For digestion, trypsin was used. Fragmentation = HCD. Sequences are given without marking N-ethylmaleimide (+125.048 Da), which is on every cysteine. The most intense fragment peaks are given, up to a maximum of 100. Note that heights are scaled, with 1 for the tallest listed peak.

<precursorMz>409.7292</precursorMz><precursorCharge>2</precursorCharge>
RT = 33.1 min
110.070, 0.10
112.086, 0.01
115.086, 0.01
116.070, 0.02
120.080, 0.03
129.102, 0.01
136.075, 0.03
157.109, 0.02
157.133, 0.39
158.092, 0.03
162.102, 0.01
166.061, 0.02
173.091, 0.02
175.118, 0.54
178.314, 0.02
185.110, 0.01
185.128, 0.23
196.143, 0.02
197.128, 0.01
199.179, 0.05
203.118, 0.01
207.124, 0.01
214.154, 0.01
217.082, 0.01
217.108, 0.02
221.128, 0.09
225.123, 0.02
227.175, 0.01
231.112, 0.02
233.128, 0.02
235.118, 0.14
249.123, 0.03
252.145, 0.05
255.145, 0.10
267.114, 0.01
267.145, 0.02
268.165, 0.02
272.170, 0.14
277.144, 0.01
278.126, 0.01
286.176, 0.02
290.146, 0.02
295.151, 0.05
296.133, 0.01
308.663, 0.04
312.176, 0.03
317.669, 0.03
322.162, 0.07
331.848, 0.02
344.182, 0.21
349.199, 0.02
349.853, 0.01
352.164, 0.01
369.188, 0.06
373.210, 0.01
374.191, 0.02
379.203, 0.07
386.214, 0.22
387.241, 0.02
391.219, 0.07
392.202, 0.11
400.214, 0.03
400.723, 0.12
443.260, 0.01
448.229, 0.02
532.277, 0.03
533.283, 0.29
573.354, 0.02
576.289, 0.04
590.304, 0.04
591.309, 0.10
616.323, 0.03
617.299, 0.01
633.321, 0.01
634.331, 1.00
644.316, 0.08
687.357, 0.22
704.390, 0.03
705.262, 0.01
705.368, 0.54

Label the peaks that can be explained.
175.118 [y1]; 272.170 [y2]; 386.214 [y3]; 533.283 [y4]; 267.145 [y4++]; 634.331 [y5]; 317.669 [y5++]; 705.368 [y6]; 185.128 [b2]; 286.176 [b3]; 157.109 [y1-H2O]; 158.092 [y1-NH3]; 255.145 [y2-NH3]; 369.188 [y3-NH3]; 616.323 [y5-H2O]; 617.299 [y5-NH3]; 308.663 [y5-H2O++]; 687.357 [y6-H2O]; 344.182 [y6-H2O++]; 268.165 [b3-H2O]; 157.133 [a2]; 400.723 [precursor-H2O++]; 173.091 [AT internal]; 221.128 [TF-CO internal]; 231.112 [TF-H2O internal]; 249.123 [TF internal]; 112.086 [imm R-NH3]; 120.080 [imm F]

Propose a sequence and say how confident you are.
{"LATFNPR": 0.99}

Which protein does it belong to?
Mitochondrial ribosomal small-subunit protein Mrp51 (Rt10032_c16g5720, A0A511KMV1, Rhodotorula toruloides), residues 25 to 31; it is shared, with other genes numbering 3.

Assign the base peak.
At m/z 634.331 the ion is y5, which denotes the last 5 residues (TFNPR), charge 1+.

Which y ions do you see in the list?
y1, y2, y3, y4, y5 and y6.